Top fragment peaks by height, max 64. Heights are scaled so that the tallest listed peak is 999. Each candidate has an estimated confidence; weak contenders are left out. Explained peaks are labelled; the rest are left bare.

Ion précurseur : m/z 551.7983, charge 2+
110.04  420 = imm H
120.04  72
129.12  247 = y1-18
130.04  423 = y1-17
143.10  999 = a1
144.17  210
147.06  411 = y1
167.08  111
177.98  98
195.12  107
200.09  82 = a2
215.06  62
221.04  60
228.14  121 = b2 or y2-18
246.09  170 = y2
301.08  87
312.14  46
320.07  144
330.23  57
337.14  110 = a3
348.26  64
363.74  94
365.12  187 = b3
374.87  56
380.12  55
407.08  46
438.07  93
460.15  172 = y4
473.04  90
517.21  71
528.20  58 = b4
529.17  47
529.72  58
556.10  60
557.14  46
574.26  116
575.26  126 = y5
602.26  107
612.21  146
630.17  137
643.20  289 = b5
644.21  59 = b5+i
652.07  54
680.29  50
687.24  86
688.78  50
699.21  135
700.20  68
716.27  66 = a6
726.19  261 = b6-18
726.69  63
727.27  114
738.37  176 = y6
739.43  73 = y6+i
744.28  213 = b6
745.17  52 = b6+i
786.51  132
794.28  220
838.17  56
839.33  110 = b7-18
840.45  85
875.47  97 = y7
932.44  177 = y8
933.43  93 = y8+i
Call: [Carbamidomethyl]-LGHYDTLVK
Confidence: probable
Chemical formula: C50H79N13O15 | Precursor mass error: +0.2 ppm | Explained intensity: 60% | Bonds covered: 8 of 8 | Measured neutral mass: 1101.582 Da | Order taken from the database: none

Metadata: Digestion of the proteins employed trypsin. These are HCD spectra. MS2 resolution: low (0.5 m/z tolerance).